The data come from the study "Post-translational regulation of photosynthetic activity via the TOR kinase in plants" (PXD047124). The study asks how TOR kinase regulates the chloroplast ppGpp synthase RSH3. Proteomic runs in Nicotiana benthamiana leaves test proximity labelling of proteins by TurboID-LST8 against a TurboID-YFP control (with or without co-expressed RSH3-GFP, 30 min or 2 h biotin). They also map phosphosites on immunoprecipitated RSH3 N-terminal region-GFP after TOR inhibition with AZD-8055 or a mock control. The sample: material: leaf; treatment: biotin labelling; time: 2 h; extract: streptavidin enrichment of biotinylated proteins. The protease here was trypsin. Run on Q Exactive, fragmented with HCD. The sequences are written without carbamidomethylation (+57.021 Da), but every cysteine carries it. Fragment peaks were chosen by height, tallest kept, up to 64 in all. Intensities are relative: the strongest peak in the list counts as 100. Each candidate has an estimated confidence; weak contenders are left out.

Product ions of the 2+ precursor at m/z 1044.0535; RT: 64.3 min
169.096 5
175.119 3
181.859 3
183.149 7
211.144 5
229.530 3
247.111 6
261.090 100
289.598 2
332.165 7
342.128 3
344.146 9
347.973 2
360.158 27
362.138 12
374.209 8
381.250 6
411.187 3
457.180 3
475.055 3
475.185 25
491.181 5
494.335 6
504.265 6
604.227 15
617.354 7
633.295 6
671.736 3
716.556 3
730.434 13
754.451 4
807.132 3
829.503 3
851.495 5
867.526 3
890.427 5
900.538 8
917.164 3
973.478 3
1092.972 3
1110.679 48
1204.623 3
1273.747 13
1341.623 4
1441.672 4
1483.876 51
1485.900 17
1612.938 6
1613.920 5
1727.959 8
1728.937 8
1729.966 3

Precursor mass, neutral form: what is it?
A neutral mass of 2086.092 Da follows from (m/z − 1.00728) × 2.

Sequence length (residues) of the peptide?
The peptide has 18 residues.

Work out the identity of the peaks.
504.265	y(4)
617.354	y(5) +I
730.434	y(6) +L
829.503	y(7) +V
900.538	y(8) +A
1110.679	y(10) +PI
1273.747	y(11) +Y
1483.876	y(13) +PL
1727.959	y(15) +DE
261.090	b(2) +(+26)-SM(ox)
360.158	b(3) +V
475.185	b(4) +D
604.227	b(5) +E
411.187	b(4)-CH4SO
457.180	b(4)-H2O
332.165	a(3)
183.149	internal-PL-CO
211.144	internal-PL
247.111	internal-M(ox)V
342.128	internal-DEP
344.146	internal-VDE
362.138	internal-M(ox)VD
374.209	internal-PLY
381.250	internal-PIAV
491.181	internal-M(ox)VDE
494.335	internal-PIAVL

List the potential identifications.
* (+26)-SM(ox)VDEPLYPIAVLIDELK, fairly high, 90%